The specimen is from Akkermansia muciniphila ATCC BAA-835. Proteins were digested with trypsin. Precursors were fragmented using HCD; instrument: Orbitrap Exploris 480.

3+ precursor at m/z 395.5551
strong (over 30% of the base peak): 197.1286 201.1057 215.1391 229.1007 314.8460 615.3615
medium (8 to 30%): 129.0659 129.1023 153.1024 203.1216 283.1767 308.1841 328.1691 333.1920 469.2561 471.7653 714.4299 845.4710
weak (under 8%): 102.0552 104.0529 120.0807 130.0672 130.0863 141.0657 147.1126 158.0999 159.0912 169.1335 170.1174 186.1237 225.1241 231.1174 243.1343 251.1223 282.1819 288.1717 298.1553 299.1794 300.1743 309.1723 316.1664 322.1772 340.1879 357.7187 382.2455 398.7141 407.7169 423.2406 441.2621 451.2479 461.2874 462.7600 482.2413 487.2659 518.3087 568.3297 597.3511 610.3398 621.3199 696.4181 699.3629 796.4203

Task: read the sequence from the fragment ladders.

Converting the precursor at m/z 395.5551 (3+) to neutral mass gives 1183.643 Da.

From a start of water plus a proton (19.018), the y ions read from the C-terminal end:
y1 147.1126: +128.0948 = K
y2 333.1920: +186.0794 = W
y3 461.2874: +128.0954 = K
y4 518.3087: +57.0213 = G
y5 615.3615: +97.0528 = P
y6 714.4299: +99.0684 = V
y7 845.4710: +131.0411 = M
Spacing between the final y ion and MH+: 339.18 = residues not identified by this step

Reading the b ions from the N-terminus, with a proton (1.007) as the start:
b2 243.1343: +242.1270 = a gap (could be E + L/I, or K + N, in either order)
b3 340.1879: +97.0536 = P

Sequence with mass gaps: [242.1270 Da]PMVPGKWK.

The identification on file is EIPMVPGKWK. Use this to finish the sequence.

The gap of 242.1270 is EI, calculated 242.127.
Calculated mass 1183.642 Da; observed 1183.643 Da.

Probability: 99%
Ions assigned:
102.0552,a1
104.0529,imm(M)
129.1023,y1-H2O
130.0863,y1-NH3
147.1126,y1
159.0912,imm(W)
169.1335,internal VP-CO
186.1237,internal GK
197.1286,internal VP
201.1057,internal PM-CO
203.1216,internal MV-CO
215.1391,a2
225.1241,b2-H2O
229.1007,internal PM
231.1174,internal MV
243.1343,b2
283.1767,internal PGK
308.1841,y5^2
314.8460,y8^3
316.1664,y2-NH3
322.1772,b3-H2O
328.1691,internal PMV
333.1920,y2
340.1879,b3
357.7187,y6^2
382.2455,internal VPGK
423.2406,y7^2
461.2874,y3
469.2561,internal PGKW
471.7653,y8^2
482.2413,internal PMVPG
518.3087,y4
610.3398,internal PMVPGK
615.3615,y5
714.4299,y6
845.4710,y7